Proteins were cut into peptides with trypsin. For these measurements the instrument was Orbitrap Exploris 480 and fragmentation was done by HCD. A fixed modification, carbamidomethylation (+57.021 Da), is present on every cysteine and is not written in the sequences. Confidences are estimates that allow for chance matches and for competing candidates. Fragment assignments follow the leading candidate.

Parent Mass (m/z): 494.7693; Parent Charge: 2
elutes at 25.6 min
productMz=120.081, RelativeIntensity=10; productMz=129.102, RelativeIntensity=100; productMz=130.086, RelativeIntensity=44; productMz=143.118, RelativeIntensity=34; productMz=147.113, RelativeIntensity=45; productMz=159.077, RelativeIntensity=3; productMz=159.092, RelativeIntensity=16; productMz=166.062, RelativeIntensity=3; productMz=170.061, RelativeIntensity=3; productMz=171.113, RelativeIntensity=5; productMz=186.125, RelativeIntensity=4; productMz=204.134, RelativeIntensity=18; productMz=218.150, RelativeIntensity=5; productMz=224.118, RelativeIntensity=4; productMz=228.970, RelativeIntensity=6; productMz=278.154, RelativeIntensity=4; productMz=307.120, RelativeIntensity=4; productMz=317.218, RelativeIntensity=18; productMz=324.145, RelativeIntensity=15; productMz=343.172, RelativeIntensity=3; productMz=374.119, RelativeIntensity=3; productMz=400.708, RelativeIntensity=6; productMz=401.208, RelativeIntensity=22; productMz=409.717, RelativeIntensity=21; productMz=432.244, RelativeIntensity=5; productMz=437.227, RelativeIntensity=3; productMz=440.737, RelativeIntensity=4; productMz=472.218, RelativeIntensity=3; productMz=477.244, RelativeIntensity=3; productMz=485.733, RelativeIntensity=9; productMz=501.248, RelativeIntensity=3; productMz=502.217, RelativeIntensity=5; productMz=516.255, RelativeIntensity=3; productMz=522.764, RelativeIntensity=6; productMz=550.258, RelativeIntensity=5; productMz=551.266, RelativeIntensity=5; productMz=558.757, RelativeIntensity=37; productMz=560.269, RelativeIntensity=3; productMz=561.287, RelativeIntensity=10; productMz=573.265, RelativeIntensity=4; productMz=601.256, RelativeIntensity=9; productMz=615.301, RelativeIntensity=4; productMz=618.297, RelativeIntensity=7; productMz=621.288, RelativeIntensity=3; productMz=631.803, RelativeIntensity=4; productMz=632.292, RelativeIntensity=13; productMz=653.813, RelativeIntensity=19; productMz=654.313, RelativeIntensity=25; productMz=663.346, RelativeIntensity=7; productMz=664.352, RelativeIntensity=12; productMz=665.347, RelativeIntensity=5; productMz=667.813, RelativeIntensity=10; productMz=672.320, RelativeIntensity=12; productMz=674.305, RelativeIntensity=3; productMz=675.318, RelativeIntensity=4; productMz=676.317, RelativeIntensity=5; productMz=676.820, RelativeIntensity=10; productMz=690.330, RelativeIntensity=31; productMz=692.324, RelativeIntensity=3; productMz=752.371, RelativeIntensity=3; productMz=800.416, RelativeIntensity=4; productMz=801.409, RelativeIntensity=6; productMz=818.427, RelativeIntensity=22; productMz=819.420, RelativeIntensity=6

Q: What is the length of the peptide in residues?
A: Length: 9 residues.

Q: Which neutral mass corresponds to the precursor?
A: Take the m/z, subtract 1.00728, multiply what remains by 2, and you get 987.524 Da.

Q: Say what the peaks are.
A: y1-18 129.10; y1-17 130.09; a2 143.12; y1 147.11; b2 171.11; y2-18 186.13; y2 204.13; y3 317.22; int EED 374.12; y7-18^2+ 400.71; y7-17^2+ 401.21; y7^2+ 409.72; y4 432.24; int KEED 502.22; y5 561.29; b6-18 654.31; b6 672.32; y6 690.33; y7-18 800.42; y7 818.43

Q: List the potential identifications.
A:
* GLKEEDLGK | 99%

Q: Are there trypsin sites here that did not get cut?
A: 1 altogether: after K3.